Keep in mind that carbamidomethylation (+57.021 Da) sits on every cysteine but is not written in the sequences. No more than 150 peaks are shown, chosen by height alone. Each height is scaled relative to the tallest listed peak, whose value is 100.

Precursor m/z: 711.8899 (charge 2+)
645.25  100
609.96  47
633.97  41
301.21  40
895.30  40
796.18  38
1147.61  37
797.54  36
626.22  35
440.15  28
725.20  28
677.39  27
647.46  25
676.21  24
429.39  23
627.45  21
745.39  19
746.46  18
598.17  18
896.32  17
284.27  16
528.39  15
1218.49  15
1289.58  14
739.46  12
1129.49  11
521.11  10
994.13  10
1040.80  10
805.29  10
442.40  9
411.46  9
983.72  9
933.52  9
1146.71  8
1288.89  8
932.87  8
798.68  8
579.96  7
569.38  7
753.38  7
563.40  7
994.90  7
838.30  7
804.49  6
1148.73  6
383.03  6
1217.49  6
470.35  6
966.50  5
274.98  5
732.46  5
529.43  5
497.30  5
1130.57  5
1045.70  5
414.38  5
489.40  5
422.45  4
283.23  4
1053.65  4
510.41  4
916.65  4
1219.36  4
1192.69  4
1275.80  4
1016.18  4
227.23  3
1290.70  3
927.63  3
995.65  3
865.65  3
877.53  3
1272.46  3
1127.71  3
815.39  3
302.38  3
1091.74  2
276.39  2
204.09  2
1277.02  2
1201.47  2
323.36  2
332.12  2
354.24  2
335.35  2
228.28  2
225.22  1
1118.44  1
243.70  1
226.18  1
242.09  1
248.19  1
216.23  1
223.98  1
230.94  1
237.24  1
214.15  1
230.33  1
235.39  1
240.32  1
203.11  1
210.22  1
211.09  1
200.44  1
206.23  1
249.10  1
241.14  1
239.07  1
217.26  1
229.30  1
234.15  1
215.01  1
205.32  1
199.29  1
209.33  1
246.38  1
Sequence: (+27.99)-GAPEGWVAVVKPGK (confidence 90%)
PTMs: formylation on the N-terminus | Theoretical neutral mass: 1421.7667 Da | Matched intensity: 41% | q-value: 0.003 | Protein: Large ribosomal subunit protein uL16 (rplP, P14577) | Residues: 88-101
Peaks accounted for:
y2 204.09
y3-H2O 283.23
y3 301.21
b4 383.03
y4 429.39
b5 440.15
y5-H2O 510.41
y10²⁺ 521.11
y5 528.39
y5 M+1 529.43
a6 598.17
b6 626.22
y6 627.45
y12²⁺ 633.97
b7 725.20
b8 796.18
y8 797.54
y8 M+1 798.68
b9-H2O 877.53
b9 895.30
b9 M+1 896.32
y9 983.72
y10 1040.80

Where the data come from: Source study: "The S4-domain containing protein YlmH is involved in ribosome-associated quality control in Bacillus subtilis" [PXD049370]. The sample derives from Bacillus subtilis subsp. subtilis str. 168. Proteins were subjected to digestion with trypsin. Instrument | Q Exactive Plus. Fragment tolerance: 0.5 m/z.